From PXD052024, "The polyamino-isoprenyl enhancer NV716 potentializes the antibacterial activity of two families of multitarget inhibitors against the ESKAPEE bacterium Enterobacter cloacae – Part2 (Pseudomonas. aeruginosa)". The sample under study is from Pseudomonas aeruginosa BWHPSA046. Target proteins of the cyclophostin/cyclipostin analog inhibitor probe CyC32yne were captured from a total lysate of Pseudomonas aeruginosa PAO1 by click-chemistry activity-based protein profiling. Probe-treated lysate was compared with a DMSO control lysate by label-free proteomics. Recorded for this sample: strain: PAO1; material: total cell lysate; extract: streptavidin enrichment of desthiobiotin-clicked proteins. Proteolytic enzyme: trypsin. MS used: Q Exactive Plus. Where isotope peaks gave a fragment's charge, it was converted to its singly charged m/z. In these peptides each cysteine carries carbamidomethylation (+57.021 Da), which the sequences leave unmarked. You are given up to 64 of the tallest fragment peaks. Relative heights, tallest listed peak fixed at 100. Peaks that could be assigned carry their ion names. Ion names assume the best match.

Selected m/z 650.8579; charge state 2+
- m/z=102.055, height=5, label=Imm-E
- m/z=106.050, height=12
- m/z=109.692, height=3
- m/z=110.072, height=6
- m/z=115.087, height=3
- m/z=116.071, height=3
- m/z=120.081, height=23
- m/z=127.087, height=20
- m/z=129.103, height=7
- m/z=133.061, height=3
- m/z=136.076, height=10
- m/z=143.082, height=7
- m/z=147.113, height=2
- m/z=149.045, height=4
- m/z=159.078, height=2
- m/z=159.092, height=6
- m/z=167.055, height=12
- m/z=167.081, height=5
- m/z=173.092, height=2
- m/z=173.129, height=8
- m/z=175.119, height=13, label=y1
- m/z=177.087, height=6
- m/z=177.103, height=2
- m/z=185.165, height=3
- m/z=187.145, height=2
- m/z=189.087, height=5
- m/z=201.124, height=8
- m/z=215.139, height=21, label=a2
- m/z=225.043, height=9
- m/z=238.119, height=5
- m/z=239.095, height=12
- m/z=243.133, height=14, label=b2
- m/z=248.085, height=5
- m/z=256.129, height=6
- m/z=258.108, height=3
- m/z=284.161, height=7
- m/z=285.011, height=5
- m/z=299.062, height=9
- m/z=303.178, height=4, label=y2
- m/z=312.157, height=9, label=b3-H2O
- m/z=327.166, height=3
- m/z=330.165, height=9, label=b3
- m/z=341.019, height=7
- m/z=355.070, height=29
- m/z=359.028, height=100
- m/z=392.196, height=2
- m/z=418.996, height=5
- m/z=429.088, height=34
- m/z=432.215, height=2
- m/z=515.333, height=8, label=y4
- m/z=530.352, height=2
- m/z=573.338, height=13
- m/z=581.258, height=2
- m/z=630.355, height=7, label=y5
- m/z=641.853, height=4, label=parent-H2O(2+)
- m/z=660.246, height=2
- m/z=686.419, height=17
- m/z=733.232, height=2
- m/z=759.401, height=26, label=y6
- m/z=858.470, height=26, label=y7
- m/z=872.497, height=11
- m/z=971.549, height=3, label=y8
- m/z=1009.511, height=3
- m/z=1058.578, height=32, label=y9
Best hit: LESLVEDLVQR (firm)
Chemical formula: C56H97N15O20; Theoretical neutral mass: 1299.7034 Da; Error: -1.7 ppm; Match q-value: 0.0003; From protein: Chaperone protein DnaK (dnaK, Q9HV43); Protein positions: 305-315; Species: Pseudomonas aeruginosa; Precursor neutral mass: 1299.701 Da